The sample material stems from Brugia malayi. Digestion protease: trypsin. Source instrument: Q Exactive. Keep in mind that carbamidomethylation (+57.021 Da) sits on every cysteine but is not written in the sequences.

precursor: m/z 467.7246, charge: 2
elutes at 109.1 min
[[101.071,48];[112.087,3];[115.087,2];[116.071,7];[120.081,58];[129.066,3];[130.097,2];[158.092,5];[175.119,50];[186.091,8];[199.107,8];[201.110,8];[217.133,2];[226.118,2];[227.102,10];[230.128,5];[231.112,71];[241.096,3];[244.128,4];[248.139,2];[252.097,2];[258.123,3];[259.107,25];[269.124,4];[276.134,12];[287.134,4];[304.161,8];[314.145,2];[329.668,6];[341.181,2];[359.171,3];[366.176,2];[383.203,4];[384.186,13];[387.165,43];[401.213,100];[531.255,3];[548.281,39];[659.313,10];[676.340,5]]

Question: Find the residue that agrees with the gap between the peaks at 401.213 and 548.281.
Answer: The gap is 147.068, which matches phenylalanine (F), residue mass 147.068.

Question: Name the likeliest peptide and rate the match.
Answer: (pyro)-QFQFPER
How sure: 0.99

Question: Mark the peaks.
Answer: 101.071 Q immonium, 112.087 R-NH3 immonium, 120.081 F immonium, 158.092 y1-NH3, 175.119 y1, 199.107 internal-PE-CO, 227.102 internal-PE, 231.112 a2, 241.096 b2-H2O, 248.139 internal-FQ-CO, 259.107 b2, 276.134 internal-FQ, 287.134 y2-NH3, 304.161 y2, 329.668 y5-H2O^2, 359.171 a3, 383.203 y3-H2O, 384.186 y3-NH3, 387.165 b3, 401.213 y3, 531.255 y4-NH3, 548.281 y4, 659.313 y5-NH3, 676.340 y5

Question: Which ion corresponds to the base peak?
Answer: m/z 401.213 is identified as y3, representing the last 3 residues (PER), charge 1+.

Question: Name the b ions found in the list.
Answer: b2 and b3.

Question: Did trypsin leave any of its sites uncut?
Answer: No.